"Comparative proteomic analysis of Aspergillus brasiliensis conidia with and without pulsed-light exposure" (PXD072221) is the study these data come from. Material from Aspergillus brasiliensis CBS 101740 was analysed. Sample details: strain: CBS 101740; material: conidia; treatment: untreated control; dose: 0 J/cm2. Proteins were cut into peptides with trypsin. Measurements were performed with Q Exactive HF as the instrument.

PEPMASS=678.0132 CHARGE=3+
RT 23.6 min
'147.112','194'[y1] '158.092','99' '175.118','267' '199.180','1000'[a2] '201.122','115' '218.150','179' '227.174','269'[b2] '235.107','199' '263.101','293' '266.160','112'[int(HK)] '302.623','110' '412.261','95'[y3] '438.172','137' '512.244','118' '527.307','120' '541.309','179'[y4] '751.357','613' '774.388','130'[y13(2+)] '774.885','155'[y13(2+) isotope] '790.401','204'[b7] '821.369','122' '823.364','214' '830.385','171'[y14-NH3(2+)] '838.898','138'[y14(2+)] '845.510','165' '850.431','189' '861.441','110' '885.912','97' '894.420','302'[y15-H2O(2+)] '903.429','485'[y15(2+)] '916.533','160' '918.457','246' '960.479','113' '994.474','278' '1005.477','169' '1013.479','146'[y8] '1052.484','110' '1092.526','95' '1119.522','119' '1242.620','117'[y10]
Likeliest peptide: LIEEGTFTKEDIDEHKK
How sure: almost certain
Alternatives: none
Monoisotopic mass: 2031.0161 Da
Intensity explained: 45%
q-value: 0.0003
Measured neutral mass: 2031.018 Da
Residues whose order the peaks leave open: G5-F7, T8-K9, E10-D13, H15-K16